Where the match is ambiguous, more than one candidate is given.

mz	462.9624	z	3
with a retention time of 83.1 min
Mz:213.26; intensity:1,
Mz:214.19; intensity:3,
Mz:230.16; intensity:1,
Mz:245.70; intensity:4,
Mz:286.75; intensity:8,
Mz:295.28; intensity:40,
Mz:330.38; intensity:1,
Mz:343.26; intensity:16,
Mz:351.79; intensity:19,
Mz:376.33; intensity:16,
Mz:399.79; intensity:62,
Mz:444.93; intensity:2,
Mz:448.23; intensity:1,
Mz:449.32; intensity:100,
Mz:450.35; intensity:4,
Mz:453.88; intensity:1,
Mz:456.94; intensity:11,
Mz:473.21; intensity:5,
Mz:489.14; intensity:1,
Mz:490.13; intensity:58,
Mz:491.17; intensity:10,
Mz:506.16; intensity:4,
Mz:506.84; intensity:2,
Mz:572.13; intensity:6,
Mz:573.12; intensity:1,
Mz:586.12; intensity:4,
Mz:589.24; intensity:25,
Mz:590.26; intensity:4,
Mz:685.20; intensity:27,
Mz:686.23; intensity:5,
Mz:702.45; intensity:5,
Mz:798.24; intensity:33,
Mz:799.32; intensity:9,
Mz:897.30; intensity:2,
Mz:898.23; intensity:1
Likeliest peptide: [+229.1629]-LNEVIVNK[+229.1629]
How sure: 99%
PTMs: a TMT 6/10/11-plex tag on the N-terminus and a TMT 6/10/11-plex tag on K8
Theoretical neutral mass: 1385.8648 Da
Error: +0.4 ppm
Intensity explained: 92%
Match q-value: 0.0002
Precursor neutral mass: 1385.865 Da
Residues whose order the peaks leave open: L1-E3
Annotated peaks: 245.70: y2++, 295.28: y3++, 343.26: b4++ or b1+, 351.79: y4++, 376.33: y1+, 399.79: b5++, 449.32: b6++, 473.21: y2-NH3+, 490.13: y2+, 491.17: y2+ M+1, 506.16: b7++, 572.13: y3-NH3+, 573.12: y3-NH3+ M+1, 586.12: b3+, 589.24: y3+, 590.26: y3+ M+1, 685.20: b4+, 686.23: b4+ M+1, 702.45: y4+, 798.24: b5+, 799.32: b5+ M+1, 897.30: b6+, 898.23: b6+ M+1

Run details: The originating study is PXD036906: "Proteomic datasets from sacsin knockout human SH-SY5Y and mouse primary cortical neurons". Organism of origin: Mus musculus. The protein sample was treated with trypsin for digestion. Ion dissociation was performed by CID. Fragments were measured at unit resolution, so match them within 0.5 m/z.